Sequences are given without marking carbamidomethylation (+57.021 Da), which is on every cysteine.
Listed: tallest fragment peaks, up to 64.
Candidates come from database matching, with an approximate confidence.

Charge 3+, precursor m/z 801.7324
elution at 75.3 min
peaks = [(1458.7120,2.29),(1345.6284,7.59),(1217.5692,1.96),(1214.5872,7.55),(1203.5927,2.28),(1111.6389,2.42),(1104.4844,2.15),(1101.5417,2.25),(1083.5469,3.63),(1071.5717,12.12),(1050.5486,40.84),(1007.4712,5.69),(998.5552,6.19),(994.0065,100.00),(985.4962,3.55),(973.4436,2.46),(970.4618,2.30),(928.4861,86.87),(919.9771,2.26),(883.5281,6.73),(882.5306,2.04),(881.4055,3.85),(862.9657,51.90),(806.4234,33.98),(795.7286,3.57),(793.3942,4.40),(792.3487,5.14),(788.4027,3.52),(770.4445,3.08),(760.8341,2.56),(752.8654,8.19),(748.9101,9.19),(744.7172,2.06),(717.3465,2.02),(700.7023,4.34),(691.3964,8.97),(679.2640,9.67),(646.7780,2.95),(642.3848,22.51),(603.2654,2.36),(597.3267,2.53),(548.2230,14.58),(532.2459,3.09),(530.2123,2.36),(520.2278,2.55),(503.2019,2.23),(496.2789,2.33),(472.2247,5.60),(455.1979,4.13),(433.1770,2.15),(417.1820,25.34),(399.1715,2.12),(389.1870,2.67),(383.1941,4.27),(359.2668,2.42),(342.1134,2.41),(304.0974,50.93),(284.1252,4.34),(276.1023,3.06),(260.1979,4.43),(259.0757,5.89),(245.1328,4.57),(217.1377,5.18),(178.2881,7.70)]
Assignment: DGMLMMIDDNRIDLQPGEVIK
Probability correct: 99%
Other contenders: none
Modified residues: none
Elemental formula: C101H171N27O34S3
Backbone bonds with an ion: 14 of 20
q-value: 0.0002
Organism: Escherichia coli
Precursor neutral mass: 2402.175 Da
Explained peaks: 994.0065 = y17^2, 928.4861 = y16^2, 862.9657 = y15^2, 304.0974 = b3, 1050.5486 = y18^2, 806.4234 = y14^2, 417.1820 = b4, 642.3848 = y6, 548.2230 = b5, 679.2640 = b6, 748.9101 = y13^2, 691.3964 = y12^2, 883.5281 = y8, 998.5552 = y9, 217.1377 = internal ML-CO, 792.3487 = b7, 245.1328 = internal ML, 260.1979 = y2, 700.7023 = y18^3, 284.1252 = internal PGE, 383.1941 = internal PGEV, 881.4055 = b15^2, 795.7286 = precursor-H2O^3, 985.4962 = y17-NH3^2, 770.4445 = y7, 276.1023 = a3, 646.7780 = b11^2, 389.1870 = a4, 760.8341 = b13^2, 520.2278 = a5, 359.2668 = y3, 1111.6389 = y10, 530.2123 = b5-H2O, 496.2789 = internal PGEVI, 919.9771 = y16-NH3^2, 399.1715 = b4-H2O

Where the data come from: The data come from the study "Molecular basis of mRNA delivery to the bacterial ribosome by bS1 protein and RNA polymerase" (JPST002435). The origin of the sample is Escherichia coli. Sample details: fraction: peptide SEC fraction 7. Protein cleavage by trypsin. MS/MS on Orbitrap Fusion Lumos, fragmentation by HCD.